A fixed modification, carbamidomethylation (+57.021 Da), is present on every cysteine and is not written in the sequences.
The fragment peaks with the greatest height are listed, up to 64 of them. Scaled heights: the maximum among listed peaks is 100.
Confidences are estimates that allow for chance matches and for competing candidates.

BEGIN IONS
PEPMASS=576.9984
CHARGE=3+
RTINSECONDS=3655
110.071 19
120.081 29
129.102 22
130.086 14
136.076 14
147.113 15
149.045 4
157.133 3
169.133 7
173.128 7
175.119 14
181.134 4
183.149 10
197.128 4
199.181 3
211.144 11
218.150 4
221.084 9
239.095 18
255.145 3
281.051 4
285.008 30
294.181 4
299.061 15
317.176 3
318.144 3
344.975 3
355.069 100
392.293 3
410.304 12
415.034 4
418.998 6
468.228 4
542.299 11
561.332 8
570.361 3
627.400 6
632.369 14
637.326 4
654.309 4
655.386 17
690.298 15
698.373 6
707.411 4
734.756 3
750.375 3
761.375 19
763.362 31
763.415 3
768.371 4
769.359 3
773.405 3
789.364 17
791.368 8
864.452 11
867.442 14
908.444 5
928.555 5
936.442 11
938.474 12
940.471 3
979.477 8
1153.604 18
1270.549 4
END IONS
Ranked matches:
1) RISQGLPLTMATTALR: 90%
Modifications: none; Elemental formula: C74H133N23O22S; Calculated monoisotopic mass: 1727.9716 Da; Mass error: +1.0 ppm; Share of listed intensity explained: 11%; Protein's organism: Apis mellifera; Order taken from the database: R1-G5, P7-L8, T12-L15
Peak assignments:
mz,ion
175.119,y1
561.332,y5
632.369,y6
763.415,y7
864.452,y8
542.299,b5
655.386,b6

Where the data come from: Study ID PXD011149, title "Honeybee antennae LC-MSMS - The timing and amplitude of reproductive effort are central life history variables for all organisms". Organism: Apis mellifera. The proteins underwent trypsin digestion. Mass spectrometer: Q Exactive.